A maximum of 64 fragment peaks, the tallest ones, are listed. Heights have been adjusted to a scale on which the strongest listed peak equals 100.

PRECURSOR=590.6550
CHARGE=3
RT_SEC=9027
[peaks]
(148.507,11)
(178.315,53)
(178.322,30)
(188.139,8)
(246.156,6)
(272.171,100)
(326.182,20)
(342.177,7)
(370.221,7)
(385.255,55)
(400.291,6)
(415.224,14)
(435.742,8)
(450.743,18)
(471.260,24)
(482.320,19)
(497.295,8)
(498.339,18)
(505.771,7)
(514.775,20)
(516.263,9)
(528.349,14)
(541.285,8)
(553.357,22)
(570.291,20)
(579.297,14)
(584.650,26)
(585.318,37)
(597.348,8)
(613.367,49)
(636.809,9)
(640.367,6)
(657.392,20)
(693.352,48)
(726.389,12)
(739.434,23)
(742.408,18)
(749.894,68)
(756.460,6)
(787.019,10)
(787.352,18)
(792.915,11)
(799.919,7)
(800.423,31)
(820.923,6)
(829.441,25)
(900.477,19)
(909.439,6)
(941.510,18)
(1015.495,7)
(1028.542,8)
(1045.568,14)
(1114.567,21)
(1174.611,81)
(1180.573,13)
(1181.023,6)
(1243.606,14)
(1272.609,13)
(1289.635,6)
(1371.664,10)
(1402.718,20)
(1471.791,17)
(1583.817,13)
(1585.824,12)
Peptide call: LGLVQEVMASEDLLPR (confident)
Modified residues: none
Formula: C77H132N20O25S
Monoisotopic mass: 1768.9393 Da
Precursor error: +2.2 ppm
Share of listed intensity explained: 58%
Bond coverage: 13 of 15
Order not fixed by the main ion series: L3-V4, P15-R16
Identified fragments: 272.17 (y2), 385.26 (y3), 498.34 (y4), 613.37 (y5), 742.41 (y6), 829.44 (y7), 415.22 (y7(2+)), 900.48 (y8), 450.74 (y8(2+)), 516.26 (y9(2+)), 800.42 (y14(2+)), 482.32 (z4), 597.35 (z5), 726.39 (z6), 1015.50 (z9), 1114.57 (z10), 1243.61 (z11), 1371.66 (z12), 1583.82 (z14), 820.92 (z15(2+)), 640.37 (b6), 739.43 (b7), 941.51 (b9), 1028.54 (b10), 1272.61 (b12), 188.14 (c2), 400.29 (c4), 528.35 (c5), 657.39 (c6), 756.46 (c7), 1045.57 (c10), 1174.61 (c11), 1289.64 (c12), 1402.72 (c13), 584.65 (precursor-H2O(3+))

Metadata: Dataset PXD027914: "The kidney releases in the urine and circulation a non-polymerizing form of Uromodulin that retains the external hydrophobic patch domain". The sample: organism: Homo sapiens; method: Orbitrap Fusion Lumos, trypsin digest, EThcD. Protein cleavage by trypsin. For these spectra the fragmentation method was EThcD.